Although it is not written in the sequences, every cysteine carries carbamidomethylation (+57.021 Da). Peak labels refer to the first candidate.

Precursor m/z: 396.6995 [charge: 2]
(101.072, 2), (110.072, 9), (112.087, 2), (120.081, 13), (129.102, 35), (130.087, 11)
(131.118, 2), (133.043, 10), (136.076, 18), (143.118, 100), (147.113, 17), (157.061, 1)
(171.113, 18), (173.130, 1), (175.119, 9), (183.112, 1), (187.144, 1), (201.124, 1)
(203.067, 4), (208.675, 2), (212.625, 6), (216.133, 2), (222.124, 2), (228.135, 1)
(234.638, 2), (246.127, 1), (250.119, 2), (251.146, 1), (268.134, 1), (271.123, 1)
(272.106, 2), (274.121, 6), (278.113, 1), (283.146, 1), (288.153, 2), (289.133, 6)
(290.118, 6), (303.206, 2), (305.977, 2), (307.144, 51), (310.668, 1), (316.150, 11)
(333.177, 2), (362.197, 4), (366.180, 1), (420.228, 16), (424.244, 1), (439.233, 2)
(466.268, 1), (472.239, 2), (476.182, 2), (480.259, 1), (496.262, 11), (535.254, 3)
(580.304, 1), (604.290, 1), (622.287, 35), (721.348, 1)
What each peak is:
147.113,y1+ +K
307.144,y2+ +C
420.228,y3+ +I
535.254,y4+ +D
268.134,y4++
622.287,y5+ +S
721.348,y6+ +V
171.113,b2+ +AV
129.102,y1-H2O+
130.087,y1-NH3+
289.133,y2-H2O+
290.118,y2-NH3+
143.118,a2+
203.067,int(SD)
246.127,int(IC-CO)
274.121,int(IC)
316.150,int(SDI)
476.182,int(SDIC)
133.043,Imm-C(cam)
Putative peptide: AVSDICK (99%)
Precursor error: -0.4 ppm
Matched intensity: 73%
Neutral mass: 791.384 Da
Residues whose order the peaks leave open: none

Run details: Taxonomy: Homo sapiens. Conditions of this sample: run type: fraction series; material: kidney cortex biopsy, pooled; fraction: gel slice 06. The protease used was trypsin. Acquisition instrument: Q Exactive HF.